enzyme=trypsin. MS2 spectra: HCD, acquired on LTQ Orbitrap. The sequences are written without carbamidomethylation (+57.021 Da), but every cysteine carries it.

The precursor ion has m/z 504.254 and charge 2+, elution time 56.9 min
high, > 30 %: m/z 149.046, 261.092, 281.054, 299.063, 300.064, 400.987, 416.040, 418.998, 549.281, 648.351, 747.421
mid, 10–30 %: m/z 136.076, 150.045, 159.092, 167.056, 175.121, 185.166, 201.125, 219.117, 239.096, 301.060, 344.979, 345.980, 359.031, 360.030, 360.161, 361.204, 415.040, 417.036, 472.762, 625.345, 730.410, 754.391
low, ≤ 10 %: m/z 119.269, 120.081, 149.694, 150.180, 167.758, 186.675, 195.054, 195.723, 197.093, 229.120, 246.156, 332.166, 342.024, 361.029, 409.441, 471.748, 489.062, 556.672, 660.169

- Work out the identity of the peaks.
  * 175.121 = y1 +R
* 361.204 = y2 +W
* 549.281 = y4 +ST
* 648.351 = y5 +V
* 747.421 = y6 +V
* 261.092 = b2 +(+42.01)-AM(+15.99)
* 360.161 = b3 +V
* 197.093 = b2-CH4SO
* 332.166 = a3
* 159.092 = W immonium

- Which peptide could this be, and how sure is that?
  (+42.01)-AM(+15.99)VVSTWR - 99%